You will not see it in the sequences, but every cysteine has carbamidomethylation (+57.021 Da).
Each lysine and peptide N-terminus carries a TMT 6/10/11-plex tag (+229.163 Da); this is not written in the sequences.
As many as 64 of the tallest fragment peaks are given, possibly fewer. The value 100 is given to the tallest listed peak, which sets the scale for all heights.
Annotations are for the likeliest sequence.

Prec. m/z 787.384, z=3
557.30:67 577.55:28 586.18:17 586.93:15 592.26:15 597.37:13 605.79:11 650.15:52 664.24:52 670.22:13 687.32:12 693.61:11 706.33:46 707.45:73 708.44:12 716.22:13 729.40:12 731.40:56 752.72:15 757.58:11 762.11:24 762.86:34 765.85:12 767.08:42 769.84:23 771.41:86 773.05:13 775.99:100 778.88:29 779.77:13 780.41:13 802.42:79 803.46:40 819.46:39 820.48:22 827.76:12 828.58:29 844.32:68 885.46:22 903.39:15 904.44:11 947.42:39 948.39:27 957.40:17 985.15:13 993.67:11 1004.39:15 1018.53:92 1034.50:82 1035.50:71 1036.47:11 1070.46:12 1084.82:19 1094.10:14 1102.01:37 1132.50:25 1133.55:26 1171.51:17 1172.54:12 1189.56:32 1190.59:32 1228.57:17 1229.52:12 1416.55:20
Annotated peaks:
592.26 → y5
706.33 → y6
819.46 → y7
947.42 → y8
1034.50 → y9
586.18 → y10 2+
1228.57 → y11
729.40 → y13 2+
687.32 → b3
802.42 → b4
903.39 → b5
1004.39 → b6
1132.50 → b7
1189.56 → b8
664.24 → b9 2+
707.45 → b10 2+
771.41 → b11 2+
993.67 → b15 2+
1171.51 → y10 or b8-H2O
803.46 → b4 M+1
820.48 → y7 M+1
904.44 → b5 M+1
948.39 → y8 M+1
1229.52 → y11 M+1
Rank 1: YFFDTTQGHSQINGCTVR
Probability correct: 0.99
PTMs: only the fixed ones
Theoretical neutral mass: 2359.1218 Da
Explained intensity: 41%
Cleavages seen: 12 of 17
Protein match: Tryptophanase (tnaA, Q8XB34)

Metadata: Species sampled: Escherichia coli. Digest: trypsin. Acquired on Orbitrap Fusion with CID. Fragment masses are of low resolution, good to about 0.5 m/z.